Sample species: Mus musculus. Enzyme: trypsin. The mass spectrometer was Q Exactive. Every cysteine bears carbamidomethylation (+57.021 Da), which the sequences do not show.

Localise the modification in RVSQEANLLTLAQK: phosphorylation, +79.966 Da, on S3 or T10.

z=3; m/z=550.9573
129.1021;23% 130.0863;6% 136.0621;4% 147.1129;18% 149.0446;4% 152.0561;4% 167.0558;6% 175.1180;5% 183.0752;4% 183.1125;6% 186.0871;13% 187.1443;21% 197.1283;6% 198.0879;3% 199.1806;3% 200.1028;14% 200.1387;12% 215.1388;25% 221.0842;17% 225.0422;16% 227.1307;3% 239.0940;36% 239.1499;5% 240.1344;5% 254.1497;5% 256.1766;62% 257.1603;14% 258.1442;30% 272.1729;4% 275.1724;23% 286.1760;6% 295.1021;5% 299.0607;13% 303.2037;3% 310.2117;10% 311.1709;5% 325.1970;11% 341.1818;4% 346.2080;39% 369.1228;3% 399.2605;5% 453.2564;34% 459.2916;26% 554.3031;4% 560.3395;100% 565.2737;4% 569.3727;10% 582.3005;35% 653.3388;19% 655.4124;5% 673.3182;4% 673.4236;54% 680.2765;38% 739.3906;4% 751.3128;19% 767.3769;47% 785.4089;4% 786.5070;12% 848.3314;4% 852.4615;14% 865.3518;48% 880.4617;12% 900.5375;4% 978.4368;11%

The modified site is S3, giving RVS(+79.97)QEANLLTLAQK. Ion(s) y5 at 560.3395, y6 at 673.4236 and b7 at 865.3518: match for S3, no match for T10.

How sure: 0.99
Ions assigned:
y1-H2O: 129.1021
y1-NH3: 130.0863
y1: 147.1129
internal-AN: 186.0871
internal-LT-CO: 187.1443
internal-LT-H2O: 197.1283
internal-AQ: 200.1028
internal-LT: 215.1388
b4-H3PO4(2+): 227.1307
b2-NH3: 239.1499
b2: 256.1766
y2-H2O: 257.1603
y2-NH3: 258.1442
y2: 275.1724
internal-TLA: 286.1760
b3-H3PO4: 325.1970
y3: 346.2080
internal-LTLA: 399.2605
b4-H3PO4: 453.2564
y4: 459.2916
y5: 560.3395
b5-H3PO4: 582.3005
y6-H2O: 655.4124
y6: 673.4236
b5: 680.2765
b6: 751.3128
b7-H3PO4: 767.3769
y7: 786.5070
b7-NH3: 848.3314
b7: 865.3518
b8-H3PO4: 880.4617
b8: 978.4368